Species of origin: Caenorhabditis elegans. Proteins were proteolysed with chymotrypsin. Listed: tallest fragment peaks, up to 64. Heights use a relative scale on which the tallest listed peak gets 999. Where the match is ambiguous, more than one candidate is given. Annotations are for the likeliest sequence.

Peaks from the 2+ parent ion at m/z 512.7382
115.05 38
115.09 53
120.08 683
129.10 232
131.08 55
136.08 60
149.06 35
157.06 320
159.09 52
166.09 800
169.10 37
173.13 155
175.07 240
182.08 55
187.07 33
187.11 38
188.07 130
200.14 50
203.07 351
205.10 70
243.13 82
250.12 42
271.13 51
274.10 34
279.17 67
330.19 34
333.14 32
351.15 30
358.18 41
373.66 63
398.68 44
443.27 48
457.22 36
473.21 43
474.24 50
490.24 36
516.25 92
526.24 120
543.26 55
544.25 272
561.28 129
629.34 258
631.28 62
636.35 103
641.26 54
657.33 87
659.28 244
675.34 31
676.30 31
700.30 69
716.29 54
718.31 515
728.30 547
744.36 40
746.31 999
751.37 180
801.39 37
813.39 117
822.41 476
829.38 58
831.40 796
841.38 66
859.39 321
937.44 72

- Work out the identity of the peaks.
  y1 +F (166.09); y2 +L (279.17); y5 +RNS (636.35); y6 +D (751.37); y7 +A (822.41); y8 +D (937.44); b2 +SD (203.07); b3 +A (274.10); b6 +DRN (659.28); b7 +S (746.31); b7²⁺ (373.66); b8 +L (859.39); b6-H2O (641.26); b7-H2O (728.30); b8-H2O (841.38); a2 (175.07); a6 (631.28); a7 (718.31); a8 (831.40); DA internal (187.07); RNS internal (358.18); ADRN internal (457.22); DRNS internal (473.21); imm. F (120.08)

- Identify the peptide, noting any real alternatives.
    SDADRNSLF [99%]

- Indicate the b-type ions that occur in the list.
  b2, b3, b6, b7 and b8.

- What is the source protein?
  Methylcrotonoyl-CoA carboxylase subunit alpha, mitochondrial (mccc-1, O45430), residues 50 to 58.